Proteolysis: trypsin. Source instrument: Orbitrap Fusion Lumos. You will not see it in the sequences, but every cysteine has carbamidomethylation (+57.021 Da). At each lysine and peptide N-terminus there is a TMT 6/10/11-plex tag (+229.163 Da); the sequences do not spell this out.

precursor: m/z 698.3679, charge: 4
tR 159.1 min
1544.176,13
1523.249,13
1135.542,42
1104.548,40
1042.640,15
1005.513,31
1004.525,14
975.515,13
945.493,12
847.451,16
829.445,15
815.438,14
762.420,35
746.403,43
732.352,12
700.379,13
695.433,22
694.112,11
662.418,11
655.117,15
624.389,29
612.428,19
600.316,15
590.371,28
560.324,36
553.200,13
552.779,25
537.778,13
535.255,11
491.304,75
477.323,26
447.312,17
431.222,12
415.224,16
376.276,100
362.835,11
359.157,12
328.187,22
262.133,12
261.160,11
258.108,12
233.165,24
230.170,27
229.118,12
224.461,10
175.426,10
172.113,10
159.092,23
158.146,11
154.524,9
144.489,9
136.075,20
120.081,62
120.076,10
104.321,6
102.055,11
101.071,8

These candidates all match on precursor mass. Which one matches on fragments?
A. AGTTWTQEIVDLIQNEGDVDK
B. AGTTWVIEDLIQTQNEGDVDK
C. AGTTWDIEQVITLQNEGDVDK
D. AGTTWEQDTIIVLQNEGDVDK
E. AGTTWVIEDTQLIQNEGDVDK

A, peptide AGTTWTQEIVDLIQNEGDVDK. Count of matched b and y ions: 10 for A, 7 for B, 7 for C, 7 for D and 7 for E.

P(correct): 0.99
Peak annotations: imm. Q 101.071; imm. E 102.055; imm. W 159.092; whole tag 230.170; internal IVD 328.187; internal TQE 359.157; y1 376.276; y2 491.304; b4 560.324; y3 590.371; prec-NH3^4+ 694.112; b5 746.403; y5 762.420; b6-H2O 829.445; b6 847.451; b7 975.515; y7 1005.513; b8 1104.548